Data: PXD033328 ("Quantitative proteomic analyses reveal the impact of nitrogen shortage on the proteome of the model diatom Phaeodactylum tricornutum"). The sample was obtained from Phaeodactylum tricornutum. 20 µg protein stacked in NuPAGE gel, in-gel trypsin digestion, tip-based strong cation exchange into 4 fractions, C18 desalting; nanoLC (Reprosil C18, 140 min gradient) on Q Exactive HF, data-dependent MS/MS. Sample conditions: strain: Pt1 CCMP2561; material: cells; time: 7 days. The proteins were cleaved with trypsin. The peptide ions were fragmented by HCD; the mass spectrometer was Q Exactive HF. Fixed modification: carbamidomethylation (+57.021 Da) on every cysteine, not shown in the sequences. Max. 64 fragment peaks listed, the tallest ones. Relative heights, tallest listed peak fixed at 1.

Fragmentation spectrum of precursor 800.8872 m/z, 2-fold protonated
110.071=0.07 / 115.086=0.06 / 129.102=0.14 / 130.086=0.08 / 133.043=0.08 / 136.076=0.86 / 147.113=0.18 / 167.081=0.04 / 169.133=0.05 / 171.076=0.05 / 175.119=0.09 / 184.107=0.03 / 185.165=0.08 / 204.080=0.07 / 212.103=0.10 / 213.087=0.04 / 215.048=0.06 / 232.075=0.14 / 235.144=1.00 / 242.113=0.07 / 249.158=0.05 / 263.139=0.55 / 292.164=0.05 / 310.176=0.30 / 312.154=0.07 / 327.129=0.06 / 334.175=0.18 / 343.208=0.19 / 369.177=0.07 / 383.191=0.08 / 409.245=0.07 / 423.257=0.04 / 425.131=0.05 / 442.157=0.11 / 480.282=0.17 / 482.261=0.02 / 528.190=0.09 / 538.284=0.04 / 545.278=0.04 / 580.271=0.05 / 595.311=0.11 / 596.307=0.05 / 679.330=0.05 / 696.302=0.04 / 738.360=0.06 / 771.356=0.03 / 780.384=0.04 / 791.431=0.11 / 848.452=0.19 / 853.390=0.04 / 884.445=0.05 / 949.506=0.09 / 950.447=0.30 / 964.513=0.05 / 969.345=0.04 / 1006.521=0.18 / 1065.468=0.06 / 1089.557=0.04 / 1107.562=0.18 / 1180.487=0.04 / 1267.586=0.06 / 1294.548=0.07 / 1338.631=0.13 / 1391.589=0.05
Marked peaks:
147.113: y1
310.176: y2
409.245: y3
480.282: y4
595.311: y5
791.431: y7
848.452: y8
949.506: y9
1006.521: y10
1107.562: y11
1267.586: y12
1338.631: y13
263.139: b2
334.175: b3
129.102: y1-H2O
130.086: y1-NH3
292.164: y2-H2O
1089.557: y11-H2O
545.278: y11-H2O++
235.144: a2
204.080: int(AC-CO)
232.075: int(AC)
312.154: int(PVD)
369.177: int(GPVD)
383.191: int(PVDA)
482.261: int(PVDAV)
133.043: imm(C(cam))
136.076: imm(Y)
Assignment: YVACTGTGPVDAVYK 0.99
PTMs: only the fixed ones
Chemical formula: C71H109N17O23S
Backbone bonds with an ion: 12 of 14
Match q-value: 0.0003
Source protein: 2-isopropylmalate synthase (PTTT1_LOCUS46617, A0A8J9SG73)
Position in protein: 529-543
Neutral mass: 1599.760 Da